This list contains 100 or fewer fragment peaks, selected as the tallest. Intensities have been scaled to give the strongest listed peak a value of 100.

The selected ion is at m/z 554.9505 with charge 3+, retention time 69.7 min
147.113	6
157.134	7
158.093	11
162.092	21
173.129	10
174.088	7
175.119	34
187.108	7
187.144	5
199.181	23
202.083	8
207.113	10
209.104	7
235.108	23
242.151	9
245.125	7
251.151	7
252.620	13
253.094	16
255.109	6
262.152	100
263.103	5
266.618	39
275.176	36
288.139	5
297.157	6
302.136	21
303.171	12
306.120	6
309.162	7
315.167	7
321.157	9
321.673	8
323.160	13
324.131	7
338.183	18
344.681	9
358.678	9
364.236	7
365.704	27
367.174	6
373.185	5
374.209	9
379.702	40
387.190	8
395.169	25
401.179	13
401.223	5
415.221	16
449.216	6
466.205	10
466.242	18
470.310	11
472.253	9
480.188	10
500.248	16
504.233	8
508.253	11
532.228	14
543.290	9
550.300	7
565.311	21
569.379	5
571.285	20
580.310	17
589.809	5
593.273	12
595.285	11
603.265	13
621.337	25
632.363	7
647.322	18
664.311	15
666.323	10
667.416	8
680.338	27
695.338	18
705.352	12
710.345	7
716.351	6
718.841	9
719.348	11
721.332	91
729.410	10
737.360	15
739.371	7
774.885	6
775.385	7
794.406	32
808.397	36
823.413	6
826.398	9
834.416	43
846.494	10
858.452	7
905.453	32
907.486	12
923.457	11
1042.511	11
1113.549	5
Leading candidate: ILHDAAHAIGAICDSR 99%
PTMs: none
Elemental formula: C70H115N23O22S
Calculated monoisotopic mass: 1661.8308 Da
Precursor mass error: -0.7 ppm
Bonds covered: 13 of 15
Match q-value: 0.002
Source protein: UDP-4-keto-6-deoxy-N-acetylglucosamine 4-aminotransferase (pseC, D5RFF7)
Protein positions: 152-167
Organism: Fusobacterium nucleatum
Identified fragments:
  158.093 y1-NH3
  175.119 y1
  199.181 a2
  242.151 int. AIG
  245.125 y2-NH3
  262.152 y2
  288.139 int. AIC
  324.131 int. HDA
  364.236 b3
  379.702 b7^2
  395.169 int. HDAA
  415.221 b8^2
  480.188 y4
  550.300 b5
  593.273 y5
  621.337 b6
  664.311 y6
  718.841 y14^2
  719.348 y14^2+i
  721.332 y7
  775.385 y15^2
  834.416 y8
  905.453 y9
  1042.511 y10
  1113.549 y11

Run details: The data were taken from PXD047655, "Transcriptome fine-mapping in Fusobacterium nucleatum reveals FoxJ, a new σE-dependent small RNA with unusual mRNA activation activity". The sample originates from Fusobacterium nucleatum subsp. nucleatum ATCC 23726. Sample details: strain: ATCC 23726; material: cells; genome: NZ_CP028109.1. Proteins were proteolysed with trypsin. Setup: Orbitrap Fusion, HCD.